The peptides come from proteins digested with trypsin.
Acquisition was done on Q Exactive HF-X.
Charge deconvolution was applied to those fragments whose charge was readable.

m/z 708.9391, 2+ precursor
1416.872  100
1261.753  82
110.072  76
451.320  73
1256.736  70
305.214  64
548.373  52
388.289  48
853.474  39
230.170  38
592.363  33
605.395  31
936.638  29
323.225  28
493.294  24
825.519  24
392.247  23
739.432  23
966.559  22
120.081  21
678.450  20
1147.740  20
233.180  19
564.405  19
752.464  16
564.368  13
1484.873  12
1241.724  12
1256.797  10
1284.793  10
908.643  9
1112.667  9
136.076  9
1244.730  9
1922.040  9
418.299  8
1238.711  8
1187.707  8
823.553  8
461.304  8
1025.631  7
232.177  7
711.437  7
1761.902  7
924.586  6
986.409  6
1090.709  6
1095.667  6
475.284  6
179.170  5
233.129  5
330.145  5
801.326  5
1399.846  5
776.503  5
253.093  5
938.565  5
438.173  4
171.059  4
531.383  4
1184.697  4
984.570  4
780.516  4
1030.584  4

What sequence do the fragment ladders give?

Precursor neutral mass is 1415.864 Da (m/z 708.9391, charge state 2+).

The y ions, taken from the C-terminus, build up from water plus a proton (19.018):
y1 451.320: +432.302 = K(+304.21)
y2 564.405: +113.085 = L/I
y3 678.450: +114.045 = N
y4 825.519: +147.069 = F
y5 924.586: +99.067 = V
y6 1025.631: +101.045 = T
What is left from the last y ion to MH+: 391.24 = S with the terminal +304.21

The b ions, taken from the N-terminus, build up from a proton (1.007):
b1 392.247: +391.240 = S with the terminal +304.21
b2 493.294: +101.047 = T
b3 592.363: +99.069 = V
b4 739.432: +147.069 = F
b5 853.474: +114.042 = N
b6 966.559: +113.085 = L/I
Last b ion to whole peptide (MH+, less water): 432.30 = K(+304.21)

matched_peptide = [TMTpro]-STVFNLK[TMTpro]; calculated_mass = 1415.863 Da. Note that the steps do not separate L from I.

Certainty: 99%
Matched peaks: 1416.872 = prec, 451.320 = y1, 305.214 = intact tag, 853.474 = b5, 592.363 = b3, 493.294 = b2, 825.519 = y4, 392.247 = b1, 739.432 = b4, 966.559 = b6, 120.081 = Imm-F, 678.450 = y3, 564.405 = y2, 564.368 = a3, 1025.631 = y6, 711.437 = a4, 924.586 = y5, 475.284 = b2-H2O, 938.565 = a6